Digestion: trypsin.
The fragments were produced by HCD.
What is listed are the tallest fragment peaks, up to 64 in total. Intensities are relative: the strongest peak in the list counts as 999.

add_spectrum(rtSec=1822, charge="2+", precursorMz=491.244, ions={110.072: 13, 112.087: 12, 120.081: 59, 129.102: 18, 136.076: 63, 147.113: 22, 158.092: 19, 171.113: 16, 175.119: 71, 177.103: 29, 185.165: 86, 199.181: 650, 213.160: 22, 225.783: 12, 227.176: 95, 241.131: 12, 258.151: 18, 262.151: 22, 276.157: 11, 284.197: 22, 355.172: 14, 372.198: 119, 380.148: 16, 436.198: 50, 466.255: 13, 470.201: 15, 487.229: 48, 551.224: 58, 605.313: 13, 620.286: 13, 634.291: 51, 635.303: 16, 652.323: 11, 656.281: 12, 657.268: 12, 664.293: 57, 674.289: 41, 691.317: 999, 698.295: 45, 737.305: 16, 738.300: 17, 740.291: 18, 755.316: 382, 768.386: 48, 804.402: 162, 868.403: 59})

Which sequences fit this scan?
IIGFDNM[+15.9949]R (almost certain, 99%)

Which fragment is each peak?
691.317: y6-CH4SO; 199.181: a2; 755.316: y6; 804.402: y7-CH4SO; 372.198: y3-CH4SO; 227.176: b2; 175.119: y1; 120.081: Imm-F; 868.403: y7; 551.224: y4; 634.291: y5-CH4SO; 436.198: y3; 487.229: y4-CH4SO; 698.295: y5; 284.197: b3; 158.092: y1-NH3; 171.113: int IG; 737.305: y6-H2O; 112.087: Imm-R-NH3

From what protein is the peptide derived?
Ribulose bisphosphate carboxylase small subunit, chloroplastic 3 (RBCS3, P07398), residues 85 to 92; number of other genes with the same peptide: 3.